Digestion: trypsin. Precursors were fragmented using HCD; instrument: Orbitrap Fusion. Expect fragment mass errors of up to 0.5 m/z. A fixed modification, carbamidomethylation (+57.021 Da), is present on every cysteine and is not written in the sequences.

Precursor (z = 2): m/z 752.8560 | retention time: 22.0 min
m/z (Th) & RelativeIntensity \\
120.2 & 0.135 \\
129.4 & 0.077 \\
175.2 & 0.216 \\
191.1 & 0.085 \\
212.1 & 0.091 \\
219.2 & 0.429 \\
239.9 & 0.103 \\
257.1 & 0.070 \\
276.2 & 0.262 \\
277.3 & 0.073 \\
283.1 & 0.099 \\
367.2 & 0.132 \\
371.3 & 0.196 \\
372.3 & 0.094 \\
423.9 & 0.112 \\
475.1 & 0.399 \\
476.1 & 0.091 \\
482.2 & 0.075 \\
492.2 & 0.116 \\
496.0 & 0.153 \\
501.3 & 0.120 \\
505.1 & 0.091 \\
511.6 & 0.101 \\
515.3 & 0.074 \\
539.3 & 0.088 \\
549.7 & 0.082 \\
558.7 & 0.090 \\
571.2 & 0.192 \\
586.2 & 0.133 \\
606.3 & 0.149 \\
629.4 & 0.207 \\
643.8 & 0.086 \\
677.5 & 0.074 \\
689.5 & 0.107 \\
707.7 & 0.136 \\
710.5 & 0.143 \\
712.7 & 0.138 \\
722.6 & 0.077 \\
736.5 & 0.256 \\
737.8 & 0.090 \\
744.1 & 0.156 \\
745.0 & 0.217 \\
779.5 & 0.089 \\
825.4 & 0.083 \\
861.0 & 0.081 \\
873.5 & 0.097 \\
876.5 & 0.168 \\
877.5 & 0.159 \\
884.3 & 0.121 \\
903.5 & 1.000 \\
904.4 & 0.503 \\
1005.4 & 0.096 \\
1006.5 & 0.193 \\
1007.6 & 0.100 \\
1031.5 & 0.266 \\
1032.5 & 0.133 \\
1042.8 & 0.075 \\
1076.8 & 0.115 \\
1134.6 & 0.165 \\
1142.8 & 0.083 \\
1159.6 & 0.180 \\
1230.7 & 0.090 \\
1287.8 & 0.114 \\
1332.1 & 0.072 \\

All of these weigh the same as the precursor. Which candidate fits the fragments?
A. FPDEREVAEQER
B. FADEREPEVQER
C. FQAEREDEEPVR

FQAEREDEEPVR, option C.

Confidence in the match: almost certain
Matched peaks:
175.2: y1
257.1: y2-NH3
276.2: b2
371.3: y3
482.2: y4-H2O
515.3: y8 2+
629.4: y5
744.1: p-H2O 2+
873.5: y7
876.5: b7
1005.4: b8
1134.6: b9